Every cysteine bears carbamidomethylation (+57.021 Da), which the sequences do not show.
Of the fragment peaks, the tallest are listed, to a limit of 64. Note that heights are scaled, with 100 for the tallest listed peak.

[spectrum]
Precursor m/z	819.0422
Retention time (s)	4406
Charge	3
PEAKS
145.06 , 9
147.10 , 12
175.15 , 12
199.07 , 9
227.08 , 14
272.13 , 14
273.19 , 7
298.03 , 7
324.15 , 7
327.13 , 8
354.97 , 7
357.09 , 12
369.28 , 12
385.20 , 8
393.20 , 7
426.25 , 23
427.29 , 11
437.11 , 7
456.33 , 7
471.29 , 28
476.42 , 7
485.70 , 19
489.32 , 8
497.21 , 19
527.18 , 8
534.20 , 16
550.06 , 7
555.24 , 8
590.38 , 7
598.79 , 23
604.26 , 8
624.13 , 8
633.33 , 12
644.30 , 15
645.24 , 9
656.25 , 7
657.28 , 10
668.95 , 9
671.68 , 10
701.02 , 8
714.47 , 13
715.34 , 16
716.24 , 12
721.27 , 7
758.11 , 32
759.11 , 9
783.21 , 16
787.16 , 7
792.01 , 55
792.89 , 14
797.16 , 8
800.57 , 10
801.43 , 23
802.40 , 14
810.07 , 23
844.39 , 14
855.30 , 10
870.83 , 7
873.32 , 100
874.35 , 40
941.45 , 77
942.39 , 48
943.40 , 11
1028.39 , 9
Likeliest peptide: FGQRPDGDPPECASPEAFAGPPR (prob. 99%)
Precursor error: +1.0 ppm | Matched intensity: 61% | Bonds covered: 15 of 22
Interpreted peaks: [(175.15, "y1"), (272.13, "y2"), (369.28, "y3"), (426.25, "y4"), (437.11, "b8++"), (471.29, "y9++ or b4-H2O"), (485.70, "b9++"), (489.32, "b4"), (497.21, "y5"), (534.20, "b10++"), (598.79, "b11++"), (644.30, "y6"), (714.47, "b13++"), (715.34, "y7"), (758.11, "b14++"), (792.01, "y15++"), (844.39, "y8"), (855.30, "b8-H2O"), (870.83, "b16++"), (873.32, "b8"), (874.35, "b8 M+1"), (941.45, "y9"), (942.39, "y9 M+1"), (1028.39, "y10")]

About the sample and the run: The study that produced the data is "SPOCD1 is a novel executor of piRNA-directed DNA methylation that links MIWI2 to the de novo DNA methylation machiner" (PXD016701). The biological material was derived from Mus musculus. Sample details: material: foetal testis; time: embryonic day 16.5; genotype: wild type; treatment: benzonase; extract: anti-HA immunoprecipitation. Protein cleavage by trypsin. Recorded with HCD fragmentation (instrument: Orbitrap Fusion Lumos). Fragment tolerance: 0.5 m/z.